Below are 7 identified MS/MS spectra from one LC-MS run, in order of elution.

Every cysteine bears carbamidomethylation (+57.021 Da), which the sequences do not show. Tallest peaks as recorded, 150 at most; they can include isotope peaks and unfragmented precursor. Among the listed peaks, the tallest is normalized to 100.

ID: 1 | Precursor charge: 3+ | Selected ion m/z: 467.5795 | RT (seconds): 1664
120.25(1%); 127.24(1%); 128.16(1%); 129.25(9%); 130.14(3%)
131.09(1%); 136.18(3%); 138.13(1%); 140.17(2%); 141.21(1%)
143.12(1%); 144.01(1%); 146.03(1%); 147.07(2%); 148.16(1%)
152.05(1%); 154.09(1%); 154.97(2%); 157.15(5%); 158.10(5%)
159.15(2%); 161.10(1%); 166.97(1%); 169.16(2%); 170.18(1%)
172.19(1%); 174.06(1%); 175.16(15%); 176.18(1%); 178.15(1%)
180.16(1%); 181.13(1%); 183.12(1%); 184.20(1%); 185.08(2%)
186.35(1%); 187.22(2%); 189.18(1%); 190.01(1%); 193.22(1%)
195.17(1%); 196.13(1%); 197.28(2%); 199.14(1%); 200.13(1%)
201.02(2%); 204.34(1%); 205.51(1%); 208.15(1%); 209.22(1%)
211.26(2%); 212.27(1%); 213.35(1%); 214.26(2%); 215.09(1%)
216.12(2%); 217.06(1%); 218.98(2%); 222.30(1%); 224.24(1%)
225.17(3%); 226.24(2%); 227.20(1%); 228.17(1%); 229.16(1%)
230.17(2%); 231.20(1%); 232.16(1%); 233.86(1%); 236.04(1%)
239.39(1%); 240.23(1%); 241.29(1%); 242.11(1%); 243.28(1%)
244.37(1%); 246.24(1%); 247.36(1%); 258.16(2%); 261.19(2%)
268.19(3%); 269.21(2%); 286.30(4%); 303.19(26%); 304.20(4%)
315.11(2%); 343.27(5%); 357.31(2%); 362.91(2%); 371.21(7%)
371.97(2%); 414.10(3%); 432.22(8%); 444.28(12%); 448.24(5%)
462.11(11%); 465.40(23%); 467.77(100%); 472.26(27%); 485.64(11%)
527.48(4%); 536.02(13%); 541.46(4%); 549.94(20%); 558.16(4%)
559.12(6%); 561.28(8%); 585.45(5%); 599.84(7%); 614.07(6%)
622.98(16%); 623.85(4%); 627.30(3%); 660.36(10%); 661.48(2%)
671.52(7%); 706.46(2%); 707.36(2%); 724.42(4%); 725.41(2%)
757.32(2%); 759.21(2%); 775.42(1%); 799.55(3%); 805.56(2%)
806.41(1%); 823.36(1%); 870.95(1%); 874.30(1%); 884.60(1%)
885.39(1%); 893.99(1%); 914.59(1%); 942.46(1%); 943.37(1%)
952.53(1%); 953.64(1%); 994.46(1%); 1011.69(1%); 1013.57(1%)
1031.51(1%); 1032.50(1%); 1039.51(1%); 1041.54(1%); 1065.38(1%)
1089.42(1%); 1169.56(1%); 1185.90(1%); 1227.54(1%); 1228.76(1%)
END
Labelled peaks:
a1	129.25
y1-H2O	157.15
y1-NH3	158.10
y1	175.16
b2	214.26
y2	303.19
b3	343.27
b6++	371.21
y3	432.22
a4	444.28
y7++	465.40
b4	472.26
b8++	485.64
b9++	549.94
y4	561.28
y10++	622.98
y5	660.36
y5 isotope	661.48
b6-NH3	724.42
b6-NH3 isotope	725.41
Likeliest peptide: RGEELRVEEQR (very strong)
Cleavages seen: 9 of 10

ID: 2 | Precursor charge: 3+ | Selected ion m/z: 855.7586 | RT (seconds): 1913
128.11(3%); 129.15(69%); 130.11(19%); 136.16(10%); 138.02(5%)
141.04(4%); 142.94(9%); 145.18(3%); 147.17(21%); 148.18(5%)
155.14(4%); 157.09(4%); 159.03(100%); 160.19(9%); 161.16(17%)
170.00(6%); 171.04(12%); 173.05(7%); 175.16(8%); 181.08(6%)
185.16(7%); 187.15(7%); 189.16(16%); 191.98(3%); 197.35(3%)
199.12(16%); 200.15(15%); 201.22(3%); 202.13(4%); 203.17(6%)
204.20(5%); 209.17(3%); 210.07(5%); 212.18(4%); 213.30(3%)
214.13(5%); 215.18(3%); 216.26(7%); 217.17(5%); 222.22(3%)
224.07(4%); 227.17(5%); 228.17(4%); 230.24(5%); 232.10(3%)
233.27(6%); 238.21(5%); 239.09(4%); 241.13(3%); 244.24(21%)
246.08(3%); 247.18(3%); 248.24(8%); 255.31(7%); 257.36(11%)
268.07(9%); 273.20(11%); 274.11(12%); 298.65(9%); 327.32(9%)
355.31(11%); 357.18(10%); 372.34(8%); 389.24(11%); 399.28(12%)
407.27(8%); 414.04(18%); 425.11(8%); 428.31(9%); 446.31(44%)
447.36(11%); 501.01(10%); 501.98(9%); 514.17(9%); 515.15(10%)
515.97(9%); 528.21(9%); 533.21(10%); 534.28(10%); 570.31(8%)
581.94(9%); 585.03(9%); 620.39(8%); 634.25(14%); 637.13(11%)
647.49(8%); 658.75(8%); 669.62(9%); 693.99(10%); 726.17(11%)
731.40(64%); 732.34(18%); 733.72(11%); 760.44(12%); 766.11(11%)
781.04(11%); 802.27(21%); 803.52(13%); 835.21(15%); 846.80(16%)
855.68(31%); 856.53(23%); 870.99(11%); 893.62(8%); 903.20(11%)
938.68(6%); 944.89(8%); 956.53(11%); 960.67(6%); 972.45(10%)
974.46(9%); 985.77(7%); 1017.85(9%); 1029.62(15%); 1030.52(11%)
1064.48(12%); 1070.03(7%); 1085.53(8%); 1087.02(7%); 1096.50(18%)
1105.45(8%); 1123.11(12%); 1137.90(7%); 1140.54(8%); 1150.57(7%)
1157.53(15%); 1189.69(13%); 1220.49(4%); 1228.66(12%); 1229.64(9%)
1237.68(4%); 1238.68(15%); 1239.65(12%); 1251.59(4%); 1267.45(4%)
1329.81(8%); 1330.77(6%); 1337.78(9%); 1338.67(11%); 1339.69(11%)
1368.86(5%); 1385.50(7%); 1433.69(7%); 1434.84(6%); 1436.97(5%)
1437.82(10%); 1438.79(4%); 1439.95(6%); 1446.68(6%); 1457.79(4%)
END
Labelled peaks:
y1-H2O	129.15
y1	147.17
Imm-W	159.03
a2	161.16
y3++	175.16
b2	189.16
y2-H2O	230.24
y2	248.24
b3-H2O	357.18
y4-H2O	428.31
y4	446.31
y4 isotope	447.36
b5	533.21
y6	634.25
b12++	669.62
y7	731.40
y7 isotope	732.34
y10	972.45
y11	1029.62
y11 isotope	1030.52
y13	1228.66
y13 isotope	1229.64
y14	1329.81
y14 isotope	1330.77
b12	1337.78
y15	1457.79
Likeliest peptide: TSWGTNDAM[+15.9949]KKTAQGGIAPTSPTTK (very strong)
Cleavages seen: 13 of 24

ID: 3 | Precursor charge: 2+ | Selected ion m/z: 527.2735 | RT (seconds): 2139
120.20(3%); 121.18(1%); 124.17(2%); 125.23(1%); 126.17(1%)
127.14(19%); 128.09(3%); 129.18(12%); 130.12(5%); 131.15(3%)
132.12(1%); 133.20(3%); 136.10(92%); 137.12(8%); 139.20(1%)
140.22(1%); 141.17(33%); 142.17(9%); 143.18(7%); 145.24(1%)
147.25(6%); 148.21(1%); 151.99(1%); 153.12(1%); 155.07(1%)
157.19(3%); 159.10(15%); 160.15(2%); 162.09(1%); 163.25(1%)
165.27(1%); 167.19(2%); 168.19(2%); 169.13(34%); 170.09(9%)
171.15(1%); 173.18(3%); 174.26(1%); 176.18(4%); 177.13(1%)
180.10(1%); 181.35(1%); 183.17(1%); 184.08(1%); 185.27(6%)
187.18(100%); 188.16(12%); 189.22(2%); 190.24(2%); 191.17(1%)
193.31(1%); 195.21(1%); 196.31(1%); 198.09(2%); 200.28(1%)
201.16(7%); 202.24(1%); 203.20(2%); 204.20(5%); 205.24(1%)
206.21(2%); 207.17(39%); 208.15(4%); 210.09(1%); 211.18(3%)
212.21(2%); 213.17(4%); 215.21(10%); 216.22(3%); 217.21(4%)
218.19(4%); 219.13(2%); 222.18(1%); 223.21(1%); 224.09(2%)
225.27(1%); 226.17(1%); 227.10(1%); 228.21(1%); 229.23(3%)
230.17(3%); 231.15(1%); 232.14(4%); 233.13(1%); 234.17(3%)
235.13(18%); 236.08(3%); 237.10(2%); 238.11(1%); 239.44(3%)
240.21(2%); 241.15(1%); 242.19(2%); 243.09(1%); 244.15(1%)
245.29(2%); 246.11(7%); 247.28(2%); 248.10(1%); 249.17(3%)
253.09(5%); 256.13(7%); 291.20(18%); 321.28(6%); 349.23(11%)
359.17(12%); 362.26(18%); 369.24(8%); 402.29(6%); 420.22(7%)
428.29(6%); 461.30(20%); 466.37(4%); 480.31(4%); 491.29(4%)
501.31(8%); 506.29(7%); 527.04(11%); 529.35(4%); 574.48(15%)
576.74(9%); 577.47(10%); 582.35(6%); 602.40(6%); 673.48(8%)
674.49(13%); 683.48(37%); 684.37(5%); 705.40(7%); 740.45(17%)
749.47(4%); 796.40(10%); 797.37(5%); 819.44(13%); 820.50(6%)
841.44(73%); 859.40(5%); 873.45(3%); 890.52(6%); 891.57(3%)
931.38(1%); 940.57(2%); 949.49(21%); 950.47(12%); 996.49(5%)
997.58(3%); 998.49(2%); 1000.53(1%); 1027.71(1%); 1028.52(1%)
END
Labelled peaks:
y1-H2O	129.18
y1	147.25
y2-NH3	187.18
y2	204.20
a2	207.17
b2-H2O	217.21
b2	235.13
y3	291.20
a3	321.28
b3	349.23
y4	362.26
y5	461.30
b4	480.31
y6	574.48
y7	705.40
y8	819.44
y8 isotope	820.50
y9-NH3	873.45
Likeliest peptide: YANMIVASGK (very strong)
Cleavages seen: 8 of 9

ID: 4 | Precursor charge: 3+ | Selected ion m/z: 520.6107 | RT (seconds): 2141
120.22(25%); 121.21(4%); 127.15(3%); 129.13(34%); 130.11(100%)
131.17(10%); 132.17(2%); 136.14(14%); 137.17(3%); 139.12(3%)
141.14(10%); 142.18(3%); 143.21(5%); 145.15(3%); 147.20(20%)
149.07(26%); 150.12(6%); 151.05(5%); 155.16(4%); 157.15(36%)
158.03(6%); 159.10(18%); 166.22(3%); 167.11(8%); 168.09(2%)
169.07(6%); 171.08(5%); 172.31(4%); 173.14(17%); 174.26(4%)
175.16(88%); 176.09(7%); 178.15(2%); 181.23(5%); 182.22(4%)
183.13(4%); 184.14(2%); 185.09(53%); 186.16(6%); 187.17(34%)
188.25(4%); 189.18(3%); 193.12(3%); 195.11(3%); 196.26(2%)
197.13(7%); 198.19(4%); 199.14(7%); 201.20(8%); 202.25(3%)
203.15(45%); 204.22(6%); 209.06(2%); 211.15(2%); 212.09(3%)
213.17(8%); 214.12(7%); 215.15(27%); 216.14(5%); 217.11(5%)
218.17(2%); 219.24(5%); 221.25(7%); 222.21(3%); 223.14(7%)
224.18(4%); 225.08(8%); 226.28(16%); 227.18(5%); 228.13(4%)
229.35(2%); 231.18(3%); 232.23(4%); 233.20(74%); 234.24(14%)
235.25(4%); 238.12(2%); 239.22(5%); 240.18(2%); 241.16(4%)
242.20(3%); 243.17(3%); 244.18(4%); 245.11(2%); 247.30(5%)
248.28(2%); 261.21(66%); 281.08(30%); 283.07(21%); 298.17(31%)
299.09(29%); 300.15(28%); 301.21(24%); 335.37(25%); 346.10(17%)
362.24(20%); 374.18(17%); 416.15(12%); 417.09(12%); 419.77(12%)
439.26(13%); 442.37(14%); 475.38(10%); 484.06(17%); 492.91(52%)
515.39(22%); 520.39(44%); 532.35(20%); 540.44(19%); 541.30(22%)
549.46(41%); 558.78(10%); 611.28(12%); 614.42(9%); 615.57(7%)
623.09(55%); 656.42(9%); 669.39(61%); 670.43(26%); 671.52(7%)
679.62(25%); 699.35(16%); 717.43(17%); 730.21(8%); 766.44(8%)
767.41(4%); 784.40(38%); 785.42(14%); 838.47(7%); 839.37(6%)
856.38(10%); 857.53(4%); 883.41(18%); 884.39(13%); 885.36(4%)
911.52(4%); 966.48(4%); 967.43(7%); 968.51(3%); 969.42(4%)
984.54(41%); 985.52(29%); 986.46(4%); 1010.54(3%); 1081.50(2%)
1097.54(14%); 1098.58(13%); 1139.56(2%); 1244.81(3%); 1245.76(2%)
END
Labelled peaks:
Imm-F	120.22
y1-H2O	129.13
y1	147.20
a2	175.16
b2-H2O	185.09
b2	203.15
y2-H2O	244.18
b3-H2O	298.17
y6++	335.37
y8++	442.37
y4	475.38
y9++	492.91
y5	532.35
y10++	549.46
y11++	623.09
y6	669.39
y6 isotope	670.43
y12++	679.62
y13++	730.21
y7	784.40
y7 isotope	785.42
y8	883.41
y8 isotope	884.39
y9	984.54
y9 isotope	985.52
y10	1097.54
y11	1244.81
y11 isotope	1245.76
Likeliest peptide: TTLFITVDHGRGDK (very strong)
Cleavages seen: 11 of 13

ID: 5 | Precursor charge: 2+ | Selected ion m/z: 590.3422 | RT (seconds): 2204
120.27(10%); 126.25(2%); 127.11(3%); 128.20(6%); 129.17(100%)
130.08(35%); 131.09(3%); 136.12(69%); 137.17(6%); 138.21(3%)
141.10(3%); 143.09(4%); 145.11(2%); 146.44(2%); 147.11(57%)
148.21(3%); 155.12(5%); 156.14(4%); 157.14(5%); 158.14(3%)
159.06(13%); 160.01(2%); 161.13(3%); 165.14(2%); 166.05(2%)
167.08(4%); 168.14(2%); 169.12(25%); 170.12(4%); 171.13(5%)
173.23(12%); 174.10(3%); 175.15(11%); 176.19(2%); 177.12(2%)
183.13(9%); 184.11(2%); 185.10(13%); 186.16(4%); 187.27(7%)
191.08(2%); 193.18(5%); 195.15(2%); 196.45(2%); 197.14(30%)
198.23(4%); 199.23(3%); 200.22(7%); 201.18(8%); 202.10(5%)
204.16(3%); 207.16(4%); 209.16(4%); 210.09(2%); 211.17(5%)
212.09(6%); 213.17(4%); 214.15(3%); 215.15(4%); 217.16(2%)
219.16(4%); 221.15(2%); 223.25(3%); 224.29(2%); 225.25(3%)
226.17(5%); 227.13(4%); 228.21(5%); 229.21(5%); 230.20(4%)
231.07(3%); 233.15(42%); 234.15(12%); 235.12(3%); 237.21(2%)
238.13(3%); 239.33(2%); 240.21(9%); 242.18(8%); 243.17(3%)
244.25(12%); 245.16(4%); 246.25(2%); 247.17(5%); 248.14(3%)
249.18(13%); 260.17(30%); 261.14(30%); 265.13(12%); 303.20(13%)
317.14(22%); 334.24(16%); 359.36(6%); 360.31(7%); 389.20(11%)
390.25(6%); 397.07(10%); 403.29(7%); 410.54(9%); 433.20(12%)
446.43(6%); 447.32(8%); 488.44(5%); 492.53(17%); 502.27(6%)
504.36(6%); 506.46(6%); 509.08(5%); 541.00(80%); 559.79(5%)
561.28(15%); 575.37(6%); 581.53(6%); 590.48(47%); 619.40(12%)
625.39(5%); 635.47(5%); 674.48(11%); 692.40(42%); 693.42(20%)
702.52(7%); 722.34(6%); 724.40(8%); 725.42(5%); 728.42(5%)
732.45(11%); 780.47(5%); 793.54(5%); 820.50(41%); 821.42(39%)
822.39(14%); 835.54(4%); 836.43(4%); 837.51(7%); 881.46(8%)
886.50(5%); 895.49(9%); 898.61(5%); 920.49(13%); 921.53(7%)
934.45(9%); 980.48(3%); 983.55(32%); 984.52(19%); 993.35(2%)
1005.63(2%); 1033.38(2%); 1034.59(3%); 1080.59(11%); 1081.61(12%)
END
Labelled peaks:
y1-H2O	129.17
Imm-Y	136.12
y1	147.11
a2	169.12
b2	197.14
y2-H2O	242.18
y2	260.17
y3	359.36
y8++	492.53
y9++	541.00
y5	635.47
b6 or y6-H2O	674.48
y6	692.40
y6 isotope	693.42
y7	820.50
b8	920.49
b8 isotope	921.53
y8	983.55
y8 isotope	984.52
y9	1080.59
Likeliest peptide: VPYKGEFVLK (very strong)
Cleavages seen: 8 of 9

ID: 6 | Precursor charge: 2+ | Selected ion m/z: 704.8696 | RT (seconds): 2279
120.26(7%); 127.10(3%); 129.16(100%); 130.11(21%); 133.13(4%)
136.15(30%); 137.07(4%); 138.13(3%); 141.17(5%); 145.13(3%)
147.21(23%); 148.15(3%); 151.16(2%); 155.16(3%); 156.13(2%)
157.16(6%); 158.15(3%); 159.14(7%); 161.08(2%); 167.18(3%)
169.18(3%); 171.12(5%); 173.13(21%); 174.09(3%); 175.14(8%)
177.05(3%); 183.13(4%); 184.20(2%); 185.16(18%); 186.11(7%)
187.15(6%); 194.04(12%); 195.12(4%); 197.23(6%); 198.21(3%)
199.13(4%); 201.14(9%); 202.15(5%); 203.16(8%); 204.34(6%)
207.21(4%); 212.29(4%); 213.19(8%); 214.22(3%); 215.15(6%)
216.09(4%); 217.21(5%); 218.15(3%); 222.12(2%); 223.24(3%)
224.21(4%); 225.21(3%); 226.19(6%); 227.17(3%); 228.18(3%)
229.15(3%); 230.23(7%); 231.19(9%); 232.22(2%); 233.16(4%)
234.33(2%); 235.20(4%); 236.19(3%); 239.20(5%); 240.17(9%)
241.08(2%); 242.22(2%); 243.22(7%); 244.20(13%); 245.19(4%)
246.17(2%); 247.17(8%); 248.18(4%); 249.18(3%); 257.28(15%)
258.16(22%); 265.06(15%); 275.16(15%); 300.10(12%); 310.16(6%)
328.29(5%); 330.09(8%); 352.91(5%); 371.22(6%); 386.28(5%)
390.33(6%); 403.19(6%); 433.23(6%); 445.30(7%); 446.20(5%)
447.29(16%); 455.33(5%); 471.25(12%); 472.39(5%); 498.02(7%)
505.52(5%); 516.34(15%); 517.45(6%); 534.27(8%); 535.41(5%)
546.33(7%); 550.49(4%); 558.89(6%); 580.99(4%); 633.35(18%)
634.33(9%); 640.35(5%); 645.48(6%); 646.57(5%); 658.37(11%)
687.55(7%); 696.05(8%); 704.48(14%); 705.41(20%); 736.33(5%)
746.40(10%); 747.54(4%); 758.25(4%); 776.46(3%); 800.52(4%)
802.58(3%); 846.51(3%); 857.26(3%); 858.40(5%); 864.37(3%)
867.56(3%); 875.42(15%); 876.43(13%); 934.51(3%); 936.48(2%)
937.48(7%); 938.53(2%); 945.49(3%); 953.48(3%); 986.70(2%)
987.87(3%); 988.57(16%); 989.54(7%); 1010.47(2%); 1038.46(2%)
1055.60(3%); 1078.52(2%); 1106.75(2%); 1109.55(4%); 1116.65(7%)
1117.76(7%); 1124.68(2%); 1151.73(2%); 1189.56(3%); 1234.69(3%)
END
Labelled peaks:
y1-H2O	129.16
Imm-Y	136.15
y1	147.21
y2-H2O	257.28
y2-NH3	258.16
a2	265.06
y2 or b2-H2O	275.16
b3-H2O	403.19
y4	447.29
b4-H2O	516.34
b4-H2O isotope	517.45
b4	534.27
y5	546.33
y6	633.35
y6 isotope	634.33
prec-H2O++	696.05
y7	746.40
y7 isotope	747.54
b6	776.46
y8-NH3	858.40
y8	875.42
b8-NH3	945.49
y9	988.57
y9 isotope	989.54
Likeliest peptide: EYKLEISVGDQK (very strong)
Cleavages seen: 7 of 11

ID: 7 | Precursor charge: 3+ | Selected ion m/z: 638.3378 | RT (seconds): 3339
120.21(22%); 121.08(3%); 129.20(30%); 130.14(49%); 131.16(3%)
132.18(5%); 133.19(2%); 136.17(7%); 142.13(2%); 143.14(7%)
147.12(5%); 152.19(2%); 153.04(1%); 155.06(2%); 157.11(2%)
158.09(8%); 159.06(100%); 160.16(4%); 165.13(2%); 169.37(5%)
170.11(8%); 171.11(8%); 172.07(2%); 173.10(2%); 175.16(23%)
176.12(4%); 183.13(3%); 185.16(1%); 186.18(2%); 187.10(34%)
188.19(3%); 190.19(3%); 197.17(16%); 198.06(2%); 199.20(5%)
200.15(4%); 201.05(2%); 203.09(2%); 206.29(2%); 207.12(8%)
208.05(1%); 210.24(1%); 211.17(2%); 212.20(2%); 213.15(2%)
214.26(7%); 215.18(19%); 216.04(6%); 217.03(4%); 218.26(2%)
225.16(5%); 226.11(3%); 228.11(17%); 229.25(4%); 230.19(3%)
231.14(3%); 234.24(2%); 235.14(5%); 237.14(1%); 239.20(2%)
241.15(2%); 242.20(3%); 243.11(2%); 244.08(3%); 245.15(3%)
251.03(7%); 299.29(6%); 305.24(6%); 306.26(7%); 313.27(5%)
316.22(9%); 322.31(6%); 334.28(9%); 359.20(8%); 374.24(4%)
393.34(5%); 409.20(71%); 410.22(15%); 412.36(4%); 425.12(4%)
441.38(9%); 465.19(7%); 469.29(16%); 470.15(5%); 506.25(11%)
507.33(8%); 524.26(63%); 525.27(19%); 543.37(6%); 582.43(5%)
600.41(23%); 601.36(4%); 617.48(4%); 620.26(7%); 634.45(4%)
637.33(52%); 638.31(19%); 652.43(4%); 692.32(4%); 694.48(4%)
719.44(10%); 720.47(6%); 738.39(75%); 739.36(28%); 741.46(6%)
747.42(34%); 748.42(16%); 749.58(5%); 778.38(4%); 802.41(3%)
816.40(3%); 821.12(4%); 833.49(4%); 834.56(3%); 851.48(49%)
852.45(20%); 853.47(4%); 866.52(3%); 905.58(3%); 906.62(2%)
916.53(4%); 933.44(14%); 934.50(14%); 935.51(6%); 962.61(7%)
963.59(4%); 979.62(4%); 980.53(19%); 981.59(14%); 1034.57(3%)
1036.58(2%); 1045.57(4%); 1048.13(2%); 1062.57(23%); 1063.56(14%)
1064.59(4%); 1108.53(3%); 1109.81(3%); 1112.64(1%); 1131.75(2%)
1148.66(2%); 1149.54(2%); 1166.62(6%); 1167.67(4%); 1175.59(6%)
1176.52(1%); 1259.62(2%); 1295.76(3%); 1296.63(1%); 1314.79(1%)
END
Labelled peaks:
Imm-F	120.21
y1-H2O	157.11
y1-NH3	158.09
Imm-W	159.06
y1	175.16
a2	214.26
b2-NH3	225.16
b2	242.20
b3	299.29
y3	409.20
y3 isotope	410.22
a5	441.38
b5	469.29
b5 isotope	470.15
y4-H2O	506.25
y4	524.26
y4 isotope	525.27
b6	600.41
b6 isotope	601.36
a7	719.44
y6	738.39
y6 isotope	739.36
b7	747.42
b7 isotope	748.42
y7-H2O	833.49
y7	851.48
y7 isotope	852.45
b8	933.44
y8	980.53
y8 isotope	981.59
b9	1062.57
b9 isotope	1063.56
y9	1166.62
y9 isotope	1167.67
b10	1175.59
b10 isotope	1176.52
Likeliest peptide: KLGGIMFWELTLDSFR (very strong)
Cleavages seen: 11 of 15

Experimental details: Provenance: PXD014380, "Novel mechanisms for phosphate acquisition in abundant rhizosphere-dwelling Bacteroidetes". Organism of origin: Flavobacterium sp. 316. The study asks how rhizosphere Flavobacterium acquire phosphorus. The model strain Flavobacterium johnsoniae DSM2064 was grown in triplicate cultures in minimal medium with replete or deplete phosphate, and proteins were analysed by label-free shotgun proteomics. Conditions of this sample: strain: DSM2064 (UW101); treatment: phosphate deplete; dose: 50 µM KH2PO4; medium: Minimal A medium with glucose. Digestion protease: trypsin. Data acquired on Orbitrap Fusion ETD. Low-resolution MS/MS; allow 0.5 m/z on fragment masses.